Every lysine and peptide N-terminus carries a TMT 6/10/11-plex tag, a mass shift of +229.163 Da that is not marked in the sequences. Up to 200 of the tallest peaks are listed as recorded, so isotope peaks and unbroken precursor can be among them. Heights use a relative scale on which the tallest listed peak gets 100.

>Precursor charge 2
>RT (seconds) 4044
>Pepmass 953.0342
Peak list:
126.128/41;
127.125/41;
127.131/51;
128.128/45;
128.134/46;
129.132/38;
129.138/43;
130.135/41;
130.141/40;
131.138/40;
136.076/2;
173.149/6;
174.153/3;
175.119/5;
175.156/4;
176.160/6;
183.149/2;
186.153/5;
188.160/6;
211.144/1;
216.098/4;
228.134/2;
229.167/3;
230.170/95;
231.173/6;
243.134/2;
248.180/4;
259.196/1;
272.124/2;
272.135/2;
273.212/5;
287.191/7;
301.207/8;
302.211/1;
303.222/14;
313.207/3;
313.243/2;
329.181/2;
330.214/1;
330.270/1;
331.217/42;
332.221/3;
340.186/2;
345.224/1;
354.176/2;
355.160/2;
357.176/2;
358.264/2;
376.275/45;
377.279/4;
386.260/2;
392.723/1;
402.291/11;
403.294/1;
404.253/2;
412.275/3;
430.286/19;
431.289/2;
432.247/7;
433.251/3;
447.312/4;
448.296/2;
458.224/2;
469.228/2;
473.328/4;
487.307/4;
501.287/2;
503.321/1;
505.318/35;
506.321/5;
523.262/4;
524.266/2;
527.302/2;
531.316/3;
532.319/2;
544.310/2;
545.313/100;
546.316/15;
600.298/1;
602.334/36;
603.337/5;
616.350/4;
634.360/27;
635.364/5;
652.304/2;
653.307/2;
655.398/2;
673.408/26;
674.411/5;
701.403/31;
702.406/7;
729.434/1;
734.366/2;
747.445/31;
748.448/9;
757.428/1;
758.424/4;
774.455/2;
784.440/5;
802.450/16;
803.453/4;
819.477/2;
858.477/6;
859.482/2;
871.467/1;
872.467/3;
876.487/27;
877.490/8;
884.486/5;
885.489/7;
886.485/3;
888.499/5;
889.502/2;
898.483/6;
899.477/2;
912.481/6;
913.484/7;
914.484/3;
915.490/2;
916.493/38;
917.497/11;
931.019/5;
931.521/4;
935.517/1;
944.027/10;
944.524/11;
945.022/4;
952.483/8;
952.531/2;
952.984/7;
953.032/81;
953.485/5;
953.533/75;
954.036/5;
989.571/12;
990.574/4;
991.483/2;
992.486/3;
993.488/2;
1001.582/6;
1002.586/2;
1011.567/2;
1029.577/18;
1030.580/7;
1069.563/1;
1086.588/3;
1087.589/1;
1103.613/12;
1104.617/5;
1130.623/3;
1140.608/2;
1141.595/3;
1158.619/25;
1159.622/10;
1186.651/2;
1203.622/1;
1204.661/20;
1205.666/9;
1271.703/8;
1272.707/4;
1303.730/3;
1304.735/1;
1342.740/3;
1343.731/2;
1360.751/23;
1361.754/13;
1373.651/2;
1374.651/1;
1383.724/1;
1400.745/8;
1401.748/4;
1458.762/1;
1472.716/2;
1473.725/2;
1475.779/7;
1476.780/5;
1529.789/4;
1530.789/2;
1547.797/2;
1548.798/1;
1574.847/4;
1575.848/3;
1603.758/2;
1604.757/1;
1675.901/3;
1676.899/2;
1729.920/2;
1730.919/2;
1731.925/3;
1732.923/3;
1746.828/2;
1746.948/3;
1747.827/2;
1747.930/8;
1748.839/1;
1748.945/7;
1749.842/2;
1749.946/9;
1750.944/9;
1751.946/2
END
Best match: TVDGVTNIELEEK (0.99)
Formula: C77[13C]8H143N17[15N]2O29
Calculated monoisotopic mass: 1904.0508 Da
Mass error: +1.6 ppm
Cleavages seen: 12 of 12
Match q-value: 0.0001
Taxon: Drosophila melanogaster
Observed mass: 1904.054 Da
Annotation:
126.128 reporter
127.125 reporter
127.131 reporter
128.128 reporter
128.134 reporter
129.132 reporter
129.138 reporter
130.135 reporter
130.141 reporter
131.138 reporter
216.098 int(TN)
228.134 int(NI)
230.170 intact tag
231.173 intact tag M+1
243.134 int(IE)
272.124 int(VDG)
303.222 a1
329.181 int(TNI)
331.217 b1
332.221 b1 M+1
357.176 int(NIE)
358.264 y1-H2O
376.275 y1
377.279 y1 M+1
402.291 a2
403.294 a2 M+1
412.275 b2-H2O
430.286 b2
431.289 b2 M+1
458.224 int(TNIE)
487.307 y2-H2O
505.318 y2
506.321 y2 M+1
527.302 b3-H2O
545.313 b3
546.316 b3 M+1
602.334 b4
603.337 b4 M+1
616.350 y3-H2O
634.360 y3
635.364 y3 M+1
673.408 a5
674.411 a5 M+1
701.403 b5
702.406 b5 M+1
729.434 y4-H2O
747.445 y4
748.448 y4 M+1
774.455 a6
784.440 b6-H2O
802.450 b6
803.453 b6 M+1
858.477 y5-H2O
859.482 y5-H2O M+1
876.487 y5
877.490 y5 M+1
888.499 a7
889.502 a7 M+1
898.483 b7-H2O
916.493 b7
917.497 b7 M+1
944.027 prec-H2O²⁺
944.524 prec-H2O²⁺ M+1
945.022 prec-H2O²⁺ M+2
953.032 prec²⁺
953.533 prec²⁺ M+1
954.036 prec²⁺ M+2
989.571 y6
990.574 y6 M+1
1001.582 a8
1002.586 a8 M+1
1011.567 b8-H2O
1029.577 b8
1030.580 b8 M+1
1086.588 y7-NH3
1087.589 y7-NH3 M+1
1103.613 y7
1104.617 y7 M+1
1130.623 a9
1140.608 b9-H2O
1141.595 b9-NH3
1158.619 b9
1159.622 b9 M+1
1186.651 y8-H2O
1204.661 y8
1205.666 y8 M+1
1271.703 b10
1272.707 b10 M+1
1303.730 y9
1304.735 y9 M+1
1342.740 y10-H2O
1360.751 y10
1361.754 y10 M+1
1383.724 b11-NH3
1400.745 b11
1401.748 b11 M+1
1458.762 y11-NH3
1475.779 y11
1476.780 y11 M+1
1529.789 b12
1530.789 b12 M+1
1574.847 y12
1575.848 y12 M+1

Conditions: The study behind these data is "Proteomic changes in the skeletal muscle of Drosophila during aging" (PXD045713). This sample is of Drosophila melanogaster origin. Recorded for this sample: run type: fraction series; strain: w1118; material: thorax (skeletal muscle), male; mixed conditions: age 1 week and 8 weeks; fraction: 6. Digestion was done with trypsin. Spectra were acquired by HCD fragmentation; the instrument was Orbitrap Fusion.